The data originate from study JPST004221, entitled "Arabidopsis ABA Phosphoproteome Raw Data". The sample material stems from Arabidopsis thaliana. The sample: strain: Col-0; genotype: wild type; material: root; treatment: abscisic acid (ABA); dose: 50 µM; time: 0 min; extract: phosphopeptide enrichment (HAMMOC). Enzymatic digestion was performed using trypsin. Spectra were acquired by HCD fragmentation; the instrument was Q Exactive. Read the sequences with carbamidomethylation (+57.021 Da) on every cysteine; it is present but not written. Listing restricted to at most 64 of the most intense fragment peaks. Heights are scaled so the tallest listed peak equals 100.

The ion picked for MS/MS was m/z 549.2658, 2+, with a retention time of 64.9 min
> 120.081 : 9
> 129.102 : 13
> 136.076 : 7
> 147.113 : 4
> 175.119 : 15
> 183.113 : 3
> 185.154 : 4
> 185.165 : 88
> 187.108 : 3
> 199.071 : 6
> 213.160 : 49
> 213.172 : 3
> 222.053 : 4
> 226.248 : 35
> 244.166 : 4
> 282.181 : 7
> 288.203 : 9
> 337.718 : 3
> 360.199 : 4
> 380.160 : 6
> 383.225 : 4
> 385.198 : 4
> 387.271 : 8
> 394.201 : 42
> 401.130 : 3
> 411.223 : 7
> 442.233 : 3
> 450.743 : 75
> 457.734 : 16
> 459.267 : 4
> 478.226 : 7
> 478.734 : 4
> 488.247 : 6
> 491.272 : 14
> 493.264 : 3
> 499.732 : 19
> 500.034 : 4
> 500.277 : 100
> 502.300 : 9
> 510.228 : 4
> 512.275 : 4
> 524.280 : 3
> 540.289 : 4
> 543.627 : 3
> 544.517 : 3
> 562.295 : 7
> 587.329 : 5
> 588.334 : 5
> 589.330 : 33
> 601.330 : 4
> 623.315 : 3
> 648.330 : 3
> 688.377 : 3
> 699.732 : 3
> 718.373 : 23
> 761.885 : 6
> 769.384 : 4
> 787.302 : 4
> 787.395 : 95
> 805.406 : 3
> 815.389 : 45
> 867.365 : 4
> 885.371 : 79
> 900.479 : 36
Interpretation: VLS[Phospho]ESDVIR (99%)
Modifications: phosphorylation on S3; Formula: C43H77N12O19P; Calculated mass: 1096.5166 Da; Share of listed intensity explained: 71%; Cleavages seen: 8 of 8; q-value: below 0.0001; Observed mass: 1096.517 Da
Explained peaks:
175.119 → y_1
185.165 → a_2
213.160 → b_2
282.181 → b_3-H3PO4
288.203 → y_2
380.160 → b_3
387.271 → y_3
394.201 → y_7-H3PO4^2
411.223 → b_4-H3PO4
450.743 → y_8-H3PO4^2
499.732 → y_8^2
500.277 → precursor-H3PO4^2
502.300 → y_4
589.330 → y_5
718.373 → y_6
787.395 → y_7-H3PO4
867.365 → y_7-H2O
885.371 → y_7
900.479 → y_8-H3PO4